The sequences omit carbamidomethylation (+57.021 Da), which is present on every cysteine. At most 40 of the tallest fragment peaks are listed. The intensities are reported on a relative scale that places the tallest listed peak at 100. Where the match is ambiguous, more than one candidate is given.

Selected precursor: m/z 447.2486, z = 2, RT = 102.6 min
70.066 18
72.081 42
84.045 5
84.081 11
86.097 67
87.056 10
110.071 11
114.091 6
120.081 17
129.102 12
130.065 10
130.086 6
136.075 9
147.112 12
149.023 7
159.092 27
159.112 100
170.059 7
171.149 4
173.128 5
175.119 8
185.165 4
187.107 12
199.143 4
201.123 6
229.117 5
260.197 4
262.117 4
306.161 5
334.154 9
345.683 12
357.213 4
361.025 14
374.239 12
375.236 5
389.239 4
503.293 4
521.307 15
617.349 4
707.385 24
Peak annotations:
147.112 y(1)+ +K
260.197 y(2)+ +L
374.239 y(3)+ +N
521.307 y(4)+ +F
707.385 y(5)+ +W
187.107 b(2)+ +SV
129.102 y(1)-H2O+
130.086 y(1)-NH3+
357.213 y(3)-NH3+
503.293 y(4)-H2O+
345.683 y(5)-NH3++
159.112 a(2)+
262.117 internal FN
306.161 internal WF-CO
334.154 internal WF
72.081 immonium V
84.081 immonium K-NH3
86.097 immonium L/I
87.056 immonium N
120.081 immonium F
159.092 immonium W
Best hit: SVWFNLK (99%)
PTMs: none
Chemical formula: C44H64N10O10
Precursor mass error: +2.2 ppm
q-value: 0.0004
Protein: Small ribosomal subunit protein uS5m (Mrps5, Q99N87)
Taxon: Mus musculus
Order not fixed by the main ion series: S1-V2

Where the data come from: The sample comes from Mus musculus. The sample: material: whole brain; genotype: microglia-specific Grb2 knockout (Cx3cr1-Cre Grb2 fl/fl); health: hydrocephalus. Enzyme: trypsin. These are HCD spectra acquired on Q Exactive Plus.